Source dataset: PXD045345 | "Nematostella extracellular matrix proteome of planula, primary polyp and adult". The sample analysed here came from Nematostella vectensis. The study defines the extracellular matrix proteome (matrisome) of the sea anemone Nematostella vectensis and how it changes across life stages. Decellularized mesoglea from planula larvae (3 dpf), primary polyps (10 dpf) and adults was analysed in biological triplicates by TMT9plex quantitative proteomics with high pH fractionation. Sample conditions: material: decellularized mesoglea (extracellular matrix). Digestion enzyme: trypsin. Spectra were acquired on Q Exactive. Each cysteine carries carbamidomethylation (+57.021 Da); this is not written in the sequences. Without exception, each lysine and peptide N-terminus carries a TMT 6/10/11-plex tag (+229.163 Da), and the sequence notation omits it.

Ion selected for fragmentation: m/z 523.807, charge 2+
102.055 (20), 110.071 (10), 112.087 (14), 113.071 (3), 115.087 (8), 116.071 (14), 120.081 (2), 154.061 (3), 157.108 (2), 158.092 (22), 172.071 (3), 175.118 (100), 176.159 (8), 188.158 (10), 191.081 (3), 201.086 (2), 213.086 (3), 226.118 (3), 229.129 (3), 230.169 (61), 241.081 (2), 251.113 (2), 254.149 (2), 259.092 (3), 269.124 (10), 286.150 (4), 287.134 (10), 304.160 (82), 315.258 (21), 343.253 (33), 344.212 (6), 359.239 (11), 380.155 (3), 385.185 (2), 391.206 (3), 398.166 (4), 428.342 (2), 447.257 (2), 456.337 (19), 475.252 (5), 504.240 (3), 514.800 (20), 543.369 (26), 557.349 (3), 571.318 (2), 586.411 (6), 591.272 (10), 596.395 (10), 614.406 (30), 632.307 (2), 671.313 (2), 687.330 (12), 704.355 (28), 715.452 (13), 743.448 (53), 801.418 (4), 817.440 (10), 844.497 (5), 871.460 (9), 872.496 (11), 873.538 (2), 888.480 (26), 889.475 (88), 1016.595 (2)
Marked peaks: y1 (175.118); y2 (304.160); y4 (504.240); y5 (591.272); y6 (704.355); b1 (343.253); b2 (456.337); b3 (543.369); b4 (614.406); b5 (743.448); b6 (872.496); y1-H2O (157.108); y1-NH3 (158.092); y2-H2O (286.150); y2-NH3 (287.134); y6-NH3 (687.330); b4-H2O (596.395); a1 (315.258); a2 (428.342); a4 (586.411); a5 (715.452); a6 (844.497); prec-H2O++ (514.800); int(AE) (201.086); int(EE-H2O) (241.081); int(EE) (259.092); imm. E (102.055); imm. R-NH3 (112.087); whole tag (230.169)
Candidate: ILSAEER (95%)
Intensity explained: 70%; Organism: Nematostella vectensis